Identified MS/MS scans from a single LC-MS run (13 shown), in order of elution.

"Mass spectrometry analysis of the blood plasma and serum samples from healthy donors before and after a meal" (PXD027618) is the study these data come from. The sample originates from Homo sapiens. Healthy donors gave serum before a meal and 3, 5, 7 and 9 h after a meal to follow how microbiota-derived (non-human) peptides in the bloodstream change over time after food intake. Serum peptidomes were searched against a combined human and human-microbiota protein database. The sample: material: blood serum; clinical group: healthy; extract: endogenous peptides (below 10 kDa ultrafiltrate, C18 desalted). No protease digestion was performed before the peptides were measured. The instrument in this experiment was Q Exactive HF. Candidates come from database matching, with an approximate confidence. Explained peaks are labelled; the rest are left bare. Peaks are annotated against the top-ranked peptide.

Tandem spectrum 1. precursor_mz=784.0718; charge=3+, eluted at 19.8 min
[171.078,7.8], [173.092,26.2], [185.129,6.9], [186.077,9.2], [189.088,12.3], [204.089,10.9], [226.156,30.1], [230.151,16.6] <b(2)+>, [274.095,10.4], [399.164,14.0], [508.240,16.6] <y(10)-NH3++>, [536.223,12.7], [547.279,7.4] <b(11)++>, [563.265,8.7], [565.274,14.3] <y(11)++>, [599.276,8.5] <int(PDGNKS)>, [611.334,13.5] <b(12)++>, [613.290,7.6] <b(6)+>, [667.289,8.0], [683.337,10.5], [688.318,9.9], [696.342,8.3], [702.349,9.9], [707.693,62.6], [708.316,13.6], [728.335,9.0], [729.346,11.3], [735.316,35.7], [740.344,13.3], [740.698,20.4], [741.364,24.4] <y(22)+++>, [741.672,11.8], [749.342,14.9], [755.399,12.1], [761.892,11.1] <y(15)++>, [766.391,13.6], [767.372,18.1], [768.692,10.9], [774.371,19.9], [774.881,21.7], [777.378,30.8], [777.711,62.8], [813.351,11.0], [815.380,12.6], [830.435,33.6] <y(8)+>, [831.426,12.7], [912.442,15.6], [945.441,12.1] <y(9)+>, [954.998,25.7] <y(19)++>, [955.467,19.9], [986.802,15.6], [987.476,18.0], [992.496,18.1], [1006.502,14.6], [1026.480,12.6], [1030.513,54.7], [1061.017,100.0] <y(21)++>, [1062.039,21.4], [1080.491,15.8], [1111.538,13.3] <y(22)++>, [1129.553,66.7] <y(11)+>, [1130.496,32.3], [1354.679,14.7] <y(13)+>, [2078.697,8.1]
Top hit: KTPDGNKSPAPKPSDLRPGDVSS 0.90
Matched intensity: 31%

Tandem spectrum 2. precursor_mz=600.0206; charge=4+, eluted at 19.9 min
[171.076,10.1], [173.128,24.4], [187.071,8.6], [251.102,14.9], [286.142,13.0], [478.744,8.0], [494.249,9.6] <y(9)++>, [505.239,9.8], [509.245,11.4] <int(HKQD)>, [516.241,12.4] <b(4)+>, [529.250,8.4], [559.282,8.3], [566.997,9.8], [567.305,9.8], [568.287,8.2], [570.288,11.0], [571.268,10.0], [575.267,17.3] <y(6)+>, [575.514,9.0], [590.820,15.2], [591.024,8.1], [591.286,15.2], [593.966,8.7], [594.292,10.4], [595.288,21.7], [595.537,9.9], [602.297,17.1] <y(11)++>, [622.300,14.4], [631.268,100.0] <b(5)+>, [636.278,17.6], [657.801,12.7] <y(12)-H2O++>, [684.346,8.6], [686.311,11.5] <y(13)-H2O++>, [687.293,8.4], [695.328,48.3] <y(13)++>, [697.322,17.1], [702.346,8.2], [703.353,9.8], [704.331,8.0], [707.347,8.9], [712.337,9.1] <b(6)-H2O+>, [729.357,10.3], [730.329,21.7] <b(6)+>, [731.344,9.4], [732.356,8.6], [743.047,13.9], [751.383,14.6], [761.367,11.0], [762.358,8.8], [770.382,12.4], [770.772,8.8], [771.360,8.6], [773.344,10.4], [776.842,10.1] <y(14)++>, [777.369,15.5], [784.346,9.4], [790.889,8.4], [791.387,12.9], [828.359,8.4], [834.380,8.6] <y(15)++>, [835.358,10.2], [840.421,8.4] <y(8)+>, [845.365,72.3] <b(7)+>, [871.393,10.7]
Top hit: RETEDVDYGETDFHKQDGKAG 0.90
Matched intensity: 40%

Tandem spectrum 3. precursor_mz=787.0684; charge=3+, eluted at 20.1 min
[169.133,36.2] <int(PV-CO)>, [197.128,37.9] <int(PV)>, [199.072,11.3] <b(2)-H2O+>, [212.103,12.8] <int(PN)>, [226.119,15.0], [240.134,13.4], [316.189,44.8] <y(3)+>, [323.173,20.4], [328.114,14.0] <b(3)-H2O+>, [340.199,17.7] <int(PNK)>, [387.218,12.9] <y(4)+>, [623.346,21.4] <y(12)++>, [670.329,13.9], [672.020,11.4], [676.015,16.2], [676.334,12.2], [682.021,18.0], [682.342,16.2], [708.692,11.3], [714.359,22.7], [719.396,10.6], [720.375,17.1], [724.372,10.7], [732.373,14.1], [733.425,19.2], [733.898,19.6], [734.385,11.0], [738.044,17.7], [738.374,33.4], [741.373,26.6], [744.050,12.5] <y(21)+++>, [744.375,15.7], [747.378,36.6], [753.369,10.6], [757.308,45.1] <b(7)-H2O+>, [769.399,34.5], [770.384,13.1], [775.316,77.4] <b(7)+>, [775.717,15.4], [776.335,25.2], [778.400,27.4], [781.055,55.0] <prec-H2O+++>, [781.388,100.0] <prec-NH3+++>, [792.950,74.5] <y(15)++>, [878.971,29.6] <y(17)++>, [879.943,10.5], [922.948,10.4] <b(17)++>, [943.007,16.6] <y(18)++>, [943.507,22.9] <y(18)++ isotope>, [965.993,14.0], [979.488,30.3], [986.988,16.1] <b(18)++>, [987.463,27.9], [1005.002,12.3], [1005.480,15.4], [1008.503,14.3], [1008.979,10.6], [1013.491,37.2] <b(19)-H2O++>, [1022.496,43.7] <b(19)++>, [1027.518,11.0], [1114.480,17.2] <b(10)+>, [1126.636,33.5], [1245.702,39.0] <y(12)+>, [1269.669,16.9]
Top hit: ESEEKGDPNKPSGFRSVKAPVT 0.90
Matched intensity: 53%

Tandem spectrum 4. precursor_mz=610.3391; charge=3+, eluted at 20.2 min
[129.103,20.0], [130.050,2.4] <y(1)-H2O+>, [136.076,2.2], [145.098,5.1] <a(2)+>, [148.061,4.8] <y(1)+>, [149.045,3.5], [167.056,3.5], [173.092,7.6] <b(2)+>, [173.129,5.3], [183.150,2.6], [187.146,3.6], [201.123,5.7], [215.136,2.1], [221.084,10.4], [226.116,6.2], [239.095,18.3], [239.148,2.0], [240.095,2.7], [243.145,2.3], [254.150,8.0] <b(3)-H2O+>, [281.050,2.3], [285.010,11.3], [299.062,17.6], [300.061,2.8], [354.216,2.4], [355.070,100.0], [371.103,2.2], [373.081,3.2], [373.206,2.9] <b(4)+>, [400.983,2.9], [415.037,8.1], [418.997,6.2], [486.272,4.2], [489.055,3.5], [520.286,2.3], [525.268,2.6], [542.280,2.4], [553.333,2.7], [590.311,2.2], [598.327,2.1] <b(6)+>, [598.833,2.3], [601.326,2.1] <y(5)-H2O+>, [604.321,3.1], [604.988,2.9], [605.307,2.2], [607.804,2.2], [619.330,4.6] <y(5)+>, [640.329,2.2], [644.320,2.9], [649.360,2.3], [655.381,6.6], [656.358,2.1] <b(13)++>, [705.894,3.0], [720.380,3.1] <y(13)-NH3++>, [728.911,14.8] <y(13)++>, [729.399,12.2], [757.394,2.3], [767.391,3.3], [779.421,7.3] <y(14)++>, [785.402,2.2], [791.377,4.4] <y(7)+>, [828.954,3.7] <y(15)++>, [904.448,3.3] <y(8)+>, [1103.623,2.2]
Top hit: ATVTPQKAKLGDTKELE 0.99
Matched intensity: 20%

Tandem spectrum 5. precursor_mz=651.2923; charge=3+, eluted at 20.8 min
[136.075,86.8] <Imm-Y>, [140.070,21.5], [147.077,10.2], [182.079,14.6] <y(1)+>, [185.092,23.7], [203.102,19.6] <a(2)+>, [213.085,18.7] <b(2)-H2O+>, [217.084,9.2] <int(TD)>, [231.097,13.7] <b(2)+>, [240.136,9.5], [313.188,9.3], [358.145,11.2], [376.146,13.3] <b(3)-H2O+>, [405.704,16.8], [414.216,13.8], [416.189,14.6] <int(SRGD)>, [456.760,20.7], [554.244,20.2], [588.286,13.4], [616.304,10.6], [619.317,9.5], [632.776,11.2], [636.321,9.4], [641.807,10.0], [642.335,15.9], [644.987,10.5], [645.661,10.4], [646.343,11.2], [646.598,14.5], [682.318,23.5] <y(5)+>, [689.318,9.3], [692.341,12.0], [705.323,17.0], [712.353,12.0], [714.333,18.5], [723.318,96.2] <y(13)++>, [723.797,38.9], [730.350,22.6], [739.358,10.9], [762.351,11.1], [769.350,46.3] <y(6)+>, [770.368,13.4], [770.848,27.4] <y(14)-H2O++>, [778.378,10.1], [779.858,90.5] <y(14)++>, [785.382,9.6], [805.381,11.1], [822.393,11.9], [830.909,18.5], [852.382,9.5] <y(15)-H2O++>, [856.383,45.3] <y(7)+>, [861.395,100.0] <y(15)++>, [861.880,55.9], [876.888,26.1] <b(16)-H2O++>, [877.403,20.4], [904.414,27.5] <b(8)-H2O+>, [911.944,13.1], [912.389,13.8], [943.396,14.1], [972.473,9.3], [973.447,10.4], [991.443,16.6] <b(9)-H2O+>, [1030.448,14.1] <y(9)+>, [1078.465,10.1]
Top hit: ETYLSRGDSSSSQRTDY 0.99
Matched intensity: 52%

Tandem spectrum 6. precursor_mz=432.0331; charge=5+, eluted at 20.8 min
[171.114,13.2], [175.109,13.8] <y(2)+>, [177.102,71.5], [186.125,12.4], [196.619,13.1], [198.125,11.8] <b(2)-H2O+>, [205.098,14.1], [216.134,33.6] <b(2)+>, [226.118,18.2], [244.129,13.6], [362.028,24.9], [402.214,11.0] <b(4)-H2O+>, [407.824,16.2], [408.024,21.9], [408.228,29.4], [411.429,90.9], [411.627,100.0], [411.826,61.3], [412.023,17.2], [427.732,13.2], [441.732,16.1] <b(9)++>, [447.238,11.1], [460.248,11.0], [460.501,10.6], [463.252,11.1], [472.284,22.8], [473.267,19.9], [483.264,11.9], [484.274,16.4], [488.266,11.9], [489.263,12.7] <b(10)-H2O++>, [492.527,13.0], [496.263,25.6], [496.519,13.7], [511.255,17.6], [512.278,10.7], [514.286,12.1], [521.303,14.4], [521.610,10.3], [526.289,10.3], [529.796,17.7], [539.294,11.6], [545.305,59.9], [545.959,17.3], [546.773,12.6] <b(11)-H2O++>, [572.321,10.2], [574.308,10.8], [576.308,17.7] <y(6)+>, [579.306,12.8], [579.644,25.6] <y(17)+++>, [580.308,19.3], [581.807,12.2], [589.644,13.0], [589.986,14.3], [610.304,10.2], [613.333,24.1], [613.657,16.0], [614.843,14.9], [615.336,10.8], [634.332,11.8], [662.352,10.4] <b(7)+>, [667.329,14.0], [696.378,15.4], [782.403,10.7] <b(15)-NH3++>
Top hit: SKGFGGKYGIDKDKVDKSAVG 0.90
Matched intensity: 14%

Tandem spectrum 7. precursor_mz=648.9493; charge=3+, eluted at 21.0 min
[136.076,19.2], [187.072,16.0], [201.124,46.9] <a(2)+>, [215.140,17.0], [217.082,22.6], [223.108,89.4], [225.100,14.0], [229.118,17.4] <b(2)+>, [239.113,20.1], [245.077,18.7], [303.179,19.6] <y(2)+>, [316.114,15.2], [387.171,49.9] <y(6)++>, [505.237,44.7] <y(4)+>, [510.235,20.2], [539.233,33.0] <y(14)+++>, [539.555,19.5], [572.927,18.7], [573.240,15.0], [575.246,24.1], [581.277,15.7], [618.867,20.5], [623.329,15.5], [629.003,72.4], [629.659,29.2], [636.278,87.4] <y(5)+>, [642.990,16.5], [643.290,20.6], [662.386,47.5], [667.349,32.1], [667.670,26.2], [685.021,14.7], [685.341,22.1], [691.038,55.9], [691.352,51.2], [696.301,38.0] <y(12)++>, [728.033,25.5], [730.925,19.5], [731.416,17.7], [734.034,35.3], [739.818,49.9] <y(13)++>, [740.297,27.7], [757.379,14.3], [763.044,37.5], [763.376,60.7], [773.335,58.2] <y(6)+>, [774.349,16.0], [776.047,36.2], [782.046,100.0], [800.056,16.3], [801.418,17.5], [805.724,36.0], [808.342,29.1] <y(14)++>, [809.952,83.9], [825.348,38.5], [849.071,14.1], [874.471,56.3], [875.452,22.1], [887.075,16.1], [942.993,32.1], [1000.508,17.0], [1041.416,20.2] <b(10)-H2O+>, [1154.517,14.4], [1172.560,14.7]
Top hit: DLTHSDSESSLHMSDRQ 0.99
Matched intensity: 24%

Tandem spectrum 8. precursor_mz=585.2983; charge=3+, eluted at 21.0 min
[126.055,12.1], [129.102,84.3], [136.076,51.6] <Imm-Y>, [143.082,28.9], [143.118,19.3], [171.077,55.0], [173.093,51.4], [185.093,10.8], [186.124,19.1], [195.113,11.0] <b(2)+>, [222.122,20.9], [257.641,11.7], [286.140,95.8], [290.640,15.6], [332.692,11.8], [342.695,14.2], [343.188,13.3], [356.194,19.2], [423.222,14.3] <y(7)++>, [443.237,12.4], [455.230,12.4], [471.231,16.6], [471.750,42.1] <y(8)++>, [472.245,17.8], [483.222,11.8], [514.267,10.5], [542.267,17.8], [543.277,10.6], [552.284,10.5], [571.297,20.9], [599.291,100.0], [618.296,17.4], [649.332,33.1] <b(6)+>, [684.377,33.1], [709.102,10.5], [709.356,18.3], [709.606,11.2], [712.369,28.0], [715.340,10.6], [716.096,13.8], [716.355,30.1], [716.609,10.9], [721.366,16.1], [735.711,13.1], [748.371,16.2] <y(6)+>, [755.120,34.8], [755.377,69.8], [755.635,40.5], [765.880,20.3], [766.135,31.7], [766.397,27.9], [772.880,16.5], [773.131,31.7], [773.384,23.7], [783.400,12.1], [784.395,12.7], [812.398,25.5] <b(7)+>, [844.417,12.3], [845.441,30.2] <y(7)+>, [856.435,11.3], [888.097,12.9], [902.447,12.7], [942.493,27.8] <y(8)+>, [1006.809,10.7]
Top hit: PPPPPYYPPEDKKTQ 0.90
Matched intensity: 16%

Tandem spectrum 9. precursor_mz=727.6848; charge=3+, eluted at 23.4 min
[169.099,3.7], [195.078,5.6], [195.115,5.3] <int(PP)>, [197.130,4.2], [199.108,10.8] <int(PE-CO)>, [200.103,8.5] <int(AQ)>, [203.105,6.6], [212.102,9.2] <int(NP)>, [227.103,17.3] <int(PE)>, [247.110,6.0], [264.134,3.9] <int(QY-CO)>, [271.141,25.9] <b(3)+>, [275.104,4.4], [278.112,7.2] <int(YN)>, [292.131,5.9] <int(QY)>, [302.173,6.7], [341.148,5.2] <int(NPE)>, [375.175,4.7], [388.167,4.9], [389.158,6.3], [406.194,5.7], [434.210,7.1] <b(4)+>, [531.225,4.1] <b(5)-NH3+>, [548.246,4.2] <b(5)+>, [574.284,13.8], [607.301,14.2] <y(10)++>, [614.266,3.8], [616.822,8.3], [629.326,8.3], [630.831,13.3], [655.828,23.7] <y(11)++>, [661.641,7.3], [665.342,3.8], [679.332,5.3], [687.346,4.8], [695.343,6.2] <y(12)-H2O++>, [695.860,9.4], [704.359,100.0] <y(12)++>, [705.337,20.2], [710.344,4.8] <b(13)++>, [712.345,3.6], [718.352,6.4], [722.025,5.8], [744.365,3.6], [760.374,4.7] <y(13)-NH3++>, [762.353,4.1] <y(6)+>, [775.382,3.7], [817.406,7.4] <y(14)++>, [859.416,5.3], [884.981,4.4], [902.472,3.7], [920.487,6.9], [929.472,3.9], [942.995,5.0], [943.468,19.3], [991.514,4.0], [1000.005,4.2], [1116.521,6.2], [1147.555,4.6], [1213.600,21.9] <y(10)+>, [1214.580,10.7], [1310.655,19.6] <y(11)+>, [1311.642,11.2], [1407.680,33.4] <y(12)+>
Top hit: AAQYNPEPPPPRTHYSNIE 0.90
Matched intensity: 57%

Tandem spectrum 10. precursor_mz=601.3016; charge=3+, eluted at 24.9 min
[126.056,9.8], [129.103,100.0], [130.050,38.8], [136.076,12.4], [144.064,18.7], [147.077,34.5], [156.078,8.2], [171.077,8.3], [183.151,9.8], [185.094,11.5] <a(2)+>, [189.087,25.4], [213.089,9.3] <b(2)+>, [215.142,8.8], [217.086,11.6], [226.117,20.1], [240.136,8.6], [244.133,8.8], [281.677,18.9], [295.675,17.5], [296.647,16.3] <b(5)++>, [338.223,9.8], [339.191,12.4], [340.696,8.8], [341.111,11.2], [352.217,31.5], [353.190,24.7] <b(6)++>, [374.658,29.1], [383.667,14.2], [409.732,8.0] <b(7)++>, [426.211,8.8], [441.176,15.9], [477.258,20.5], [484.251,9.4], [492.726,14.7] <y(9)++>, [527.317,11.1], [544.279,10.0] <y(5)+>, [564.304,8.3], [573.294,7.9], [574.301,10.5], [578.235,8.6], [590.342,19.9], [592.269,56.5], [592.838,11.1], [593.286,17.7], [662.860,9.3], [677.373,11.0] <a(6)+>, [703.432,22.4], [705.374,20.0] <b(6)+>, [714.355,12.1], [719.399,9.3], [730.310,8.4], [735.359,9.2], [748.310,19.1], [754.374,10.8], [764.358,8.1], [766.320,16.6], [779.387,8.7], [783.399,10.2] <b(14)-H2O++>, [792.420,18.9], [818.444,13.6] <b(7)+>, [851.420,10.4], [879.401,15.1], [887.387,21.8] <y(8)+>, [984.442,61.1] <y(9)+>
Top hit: DPKNHILPPMDHSTIS 0.90
Matched intensity: 21%

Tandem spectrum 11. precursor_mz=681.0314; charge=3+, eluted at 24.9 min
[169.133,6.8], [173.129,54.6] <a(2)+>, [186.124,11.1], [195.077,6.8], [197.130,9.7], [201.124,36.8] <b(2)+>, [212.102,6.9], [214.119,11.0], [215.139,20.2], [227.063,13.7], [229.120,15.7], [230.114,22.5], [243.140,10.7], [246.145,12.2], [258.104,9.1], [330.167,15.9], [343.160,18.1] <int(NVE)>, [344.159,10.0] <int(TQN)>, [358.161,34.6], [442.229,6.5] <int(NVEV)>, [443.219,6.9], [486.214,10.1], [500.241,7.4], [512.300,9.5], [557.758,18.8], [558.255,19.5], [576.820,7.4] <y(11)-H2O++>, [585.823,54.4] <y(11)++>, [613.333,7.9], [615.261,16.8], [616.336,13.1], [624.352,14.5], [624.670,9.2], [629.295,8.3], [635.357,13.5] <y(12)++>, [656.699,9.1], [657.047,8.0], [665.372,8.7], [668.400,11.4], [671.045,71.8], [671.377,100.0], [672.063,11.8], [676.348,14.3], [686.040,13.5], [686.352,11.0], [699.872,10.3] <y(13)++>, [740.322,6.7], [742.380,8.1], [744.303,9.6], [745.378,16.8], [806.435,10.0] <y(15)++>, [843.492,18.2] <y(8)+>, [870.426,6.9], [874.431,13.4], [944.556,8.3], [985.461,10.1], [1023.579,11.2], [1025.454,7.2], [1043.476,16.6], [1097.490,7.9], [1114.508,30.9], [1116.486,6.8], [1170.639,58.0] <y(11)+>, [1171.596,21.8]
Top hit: TVTQNVEVPETPKASKALE 0.90
Matched intensity: 27%

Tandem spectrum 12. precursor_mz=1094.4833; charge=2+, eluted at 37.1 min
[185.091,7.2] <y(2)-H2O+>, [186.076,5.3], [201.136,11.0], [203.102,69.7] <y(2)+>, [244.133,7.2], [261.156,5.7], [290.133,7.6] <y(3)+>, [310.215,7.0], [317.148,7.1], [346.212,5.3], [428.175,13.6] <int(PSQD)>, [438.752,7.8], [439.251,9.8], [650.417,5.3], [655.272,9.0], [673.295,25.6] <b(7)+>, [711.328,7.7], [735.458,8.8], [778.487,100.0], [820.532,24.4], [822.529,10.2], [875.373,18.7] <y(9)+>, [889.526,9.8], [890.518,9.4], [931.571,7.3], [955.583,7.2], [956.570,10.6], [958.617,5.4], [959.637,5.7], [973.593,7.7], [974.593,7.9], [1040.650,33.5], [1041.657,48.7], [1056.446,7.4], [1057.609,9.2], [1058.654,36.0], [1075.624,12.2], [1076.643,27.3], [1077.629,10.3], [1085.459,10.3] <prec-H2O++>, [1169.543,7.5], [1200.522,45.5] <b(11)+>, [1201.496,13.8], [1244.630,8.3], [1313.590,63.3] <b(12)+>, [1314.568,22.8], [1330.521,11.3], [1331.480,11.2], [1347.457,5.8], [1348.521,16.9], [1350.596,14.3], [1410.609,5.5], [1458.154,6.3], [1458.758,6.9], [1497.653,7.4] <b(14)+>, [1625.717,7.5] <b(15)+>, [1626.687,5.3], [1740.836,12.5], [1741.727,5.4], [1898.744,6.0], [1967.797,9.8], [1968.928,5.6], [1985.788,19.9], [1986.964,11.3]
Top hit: GSPSGMRPWEDLPSQDTGSPS 0.90
Matched intensity: 28%

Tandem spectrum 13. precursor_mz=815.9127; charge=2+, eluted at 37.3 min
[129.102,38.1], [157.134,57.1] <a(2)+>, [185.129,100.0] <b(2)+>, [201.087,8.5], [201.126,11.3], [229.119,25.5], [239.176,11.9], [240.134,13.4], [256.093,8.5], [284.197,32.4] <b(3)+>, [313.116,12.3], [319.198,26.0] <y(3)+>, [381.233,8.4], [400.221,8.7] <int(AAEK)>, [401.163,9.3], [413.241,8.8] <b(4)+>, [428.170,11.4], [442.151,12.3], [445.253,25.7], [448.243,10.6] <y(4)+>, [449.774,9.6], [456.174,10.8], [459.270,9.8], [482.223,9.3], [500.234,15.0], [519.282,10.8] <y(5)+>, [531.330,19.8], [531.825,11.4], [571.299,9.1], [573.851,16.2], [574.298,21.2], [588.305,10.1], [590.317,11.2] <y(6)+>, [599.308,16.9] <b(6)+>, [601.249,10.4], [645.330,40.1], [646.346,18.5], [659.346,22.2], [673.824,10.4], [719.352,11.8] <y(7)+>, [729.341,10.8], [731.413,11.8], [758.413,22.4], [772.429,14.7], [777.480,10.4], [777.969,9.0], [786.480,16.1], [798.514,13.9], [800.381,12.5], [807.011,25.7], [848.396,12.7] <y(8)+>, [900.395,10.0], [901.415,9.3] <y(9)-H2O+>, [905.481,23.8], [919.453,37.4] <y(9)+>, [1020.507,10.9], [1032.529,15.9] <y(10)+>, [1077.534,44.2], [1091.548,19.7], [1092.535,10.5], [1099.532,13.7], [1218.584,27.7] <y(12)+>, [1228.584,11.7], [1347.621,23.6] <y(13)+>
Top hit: ALVEGEIAEEAAEKAT 0.99
Matched intensity: 36%